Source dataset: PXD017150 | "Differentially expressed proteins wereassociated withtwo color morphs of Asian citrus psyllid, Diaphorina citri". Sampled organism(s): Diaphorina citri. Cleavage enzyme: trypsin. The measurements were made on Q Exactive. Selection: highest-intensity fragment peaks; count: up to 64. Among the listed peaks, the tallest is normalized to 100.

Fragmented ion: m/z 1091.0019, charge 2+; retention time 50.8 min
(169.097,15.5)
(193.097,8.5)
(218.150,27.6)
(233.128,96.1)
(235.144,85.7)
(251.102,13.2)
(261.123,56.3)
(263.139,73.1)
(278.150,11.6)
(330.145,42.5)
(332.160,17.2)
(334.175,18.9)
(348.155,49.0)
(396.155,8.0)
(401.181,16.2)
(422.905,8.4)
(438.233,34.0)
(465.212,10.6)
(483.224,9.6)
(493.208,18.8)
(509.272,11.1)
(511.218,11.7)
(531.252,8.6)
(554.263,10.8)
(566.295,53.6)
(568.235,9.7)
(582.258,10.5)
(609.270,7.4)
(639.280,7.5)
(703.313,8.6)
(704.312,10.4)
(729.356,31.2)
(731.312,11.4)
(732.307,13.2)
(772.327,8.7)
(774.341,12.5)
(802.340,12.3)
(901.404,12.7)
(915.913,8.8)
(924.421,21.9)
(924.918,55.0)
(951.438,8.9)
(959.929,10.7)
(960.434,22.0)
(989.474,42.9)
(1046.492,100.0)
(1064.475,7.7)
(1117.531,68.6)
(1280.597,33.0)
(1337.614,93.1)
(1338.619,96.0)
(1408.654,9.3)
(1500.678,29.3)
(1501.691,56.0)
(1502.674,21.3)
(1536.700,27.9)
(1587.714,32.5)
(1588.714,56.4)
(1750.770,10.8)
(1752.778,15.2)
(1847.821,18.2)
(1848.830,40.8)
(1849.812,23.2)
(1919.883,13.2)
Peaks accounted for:
- 1046.492: y10
- 233.128: internal-PY-CO
- 1338.619: y13 isotope
- 1337.614: y13
- 235.144: a2
- 263.139: b2
- 1117.531: y11
- 1588.714: y15 isotope
- 261.123: internal-PY
- 566.295: y6
- 348.155: internal-PYS
- 989.474: y9
- 330.145: internal-PYS-H2O
- 438.233: y4
- 1280.597: y12
- 1587.714: y15
- 729.356: y7
- 1500.678: y14
- 218.150: y2
- 960.434: y18(2+) isotope
- 924.421: y17(2+)
- 334.175: b3
- 1847.821: y17
- 332.160: internal-APY
- 169.097: internal-AP
- 251.102: internal-YS
- 901.404: b8
- 511.218: internal-PYSY
- 509.272: y5
- 1750.770: y16
- 959.929: y18(2+)
- 915.913: y17-NH3(2+)
- 1064.475: b9
- 609.270: internal-PYYGAG
Suggested sequence: YVAPYSYGYAGPYYGAGYAK
Confidence: 0.99
Molecular formula: C107H137N21O29 | Monoisotopic mass: 2179.9891 Da | Intensity explained: 73% | Bonds covered: 15 of 19 | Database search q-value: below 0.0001 | Protein match: Cuticle protein 12.5-like (LOC103520723, A0A3Q0JK44) | Taxon: Diaphorina citri | Measured neutral mass: 2179.989 Da | Order not shown by the fragments: Y1-V2, P12-Y13, G17-Y18, A19-K20